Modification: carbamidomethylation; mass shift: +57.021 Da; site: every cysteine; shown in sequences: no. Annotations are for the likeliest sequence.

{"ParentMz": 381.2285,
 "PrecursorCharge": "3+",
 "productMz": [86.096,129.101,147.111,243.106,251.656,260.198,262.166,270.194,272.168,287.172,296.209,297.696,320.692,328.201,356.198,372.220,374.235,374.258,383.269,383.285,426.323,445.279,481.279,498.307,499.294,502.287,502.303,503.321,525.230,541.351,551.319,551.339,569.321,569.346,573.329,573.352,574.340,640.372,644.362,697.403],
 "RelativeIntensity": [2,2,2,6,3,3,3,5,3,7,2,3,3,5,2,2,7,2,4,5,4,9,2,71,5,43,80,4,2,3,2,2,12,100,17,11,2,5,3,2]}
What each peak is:
  147.111 y1
  260.198 y2
  374.235 y3
  445.279 y4
  502.303 y5
  251.656 y5^2
  573.329 y6
  287.172 y6^2
  644.362 y7
  270.194 b2
  383.269 b3
  498.307 b4
  569.346 b5
  640.372 b6
  320.692 b6^2
  697.403 b7
  481.279 b4-NH3
  551.339 b5-H2O
  541.351 a5
  86.096 L/I immonium
Suggested sequence: RILDAAGANLK (confident)
Theoretical neutral mass: 1140.6615 Da | Matched intensity: 74% | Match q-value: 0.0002 | Observed mass: 1140.664 Da | Order not fixed by the main ion series: R1-I2

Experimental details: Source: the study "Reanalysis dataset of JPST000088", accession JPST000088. The sample material stems from Homo sapiens. Raw data were re-searched with three search engines and a combined score under target-decoy FDR control. Runs are repeated analyses of the same fibroblast line, with no experimental groups. Cleavage enzyme: trypsin. The instrument used was TripleTOF 5600.